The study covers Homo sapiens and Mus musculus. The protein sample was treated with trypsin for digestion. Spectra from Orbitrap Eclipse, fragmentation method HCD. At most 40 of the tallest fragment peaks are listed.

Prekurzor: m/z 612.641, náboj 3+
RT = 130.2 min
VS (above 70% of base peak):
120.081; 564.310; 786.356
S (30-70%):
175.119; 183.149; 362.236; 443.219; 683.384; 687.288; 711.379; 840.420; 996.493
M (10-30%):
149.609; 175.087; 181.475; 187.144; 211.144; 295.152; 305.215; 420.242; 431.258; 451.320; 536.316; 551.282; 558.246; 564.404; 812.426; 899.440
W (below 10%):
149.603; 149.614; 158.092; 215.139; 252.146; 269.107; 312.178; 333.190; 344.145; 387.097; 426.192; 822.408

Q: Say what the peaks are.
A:
| m/z | ion |
|---|---|
| 175.119 | y(1) +R |
| 312.178 | y(2) +H |
| 443.219 | y(3) +M |
| 558.246 | y(4) +D |
| 687.288 | y(5) +E |
| 344.145 | y(5)^2 |
| 786.356 | y(6) +V |
| 899.440 | y(7) +I |
| 996.493 | y(8) +P |
| 362.236 | b(1) +(tmtpro)-G |
| 564.310 | b(2) +W(ox) |
| 711.379 | b(3) +F |
| 840.420 | b(4) +E |
| 158.092 | y(1)-NH3 |
| 295.152 | y(2)-NH3 |
| 426.192 | y(3)-NH3 |
| 822.408 | b(4)-H2O |
| 536.316 | a(2) |
| 683.384 | a(3) |
| 812.426 | a(4) |
| 183.149 | int PI-CO |
| 211.144 | int PI |
| 269.107 | int MH |
| 120.081 | imm F |
| 305.215 | tag ion |

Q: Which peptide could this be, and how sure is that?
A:
  (tmtpro)-GW(ox)FEPIVEDMHR, probability 90%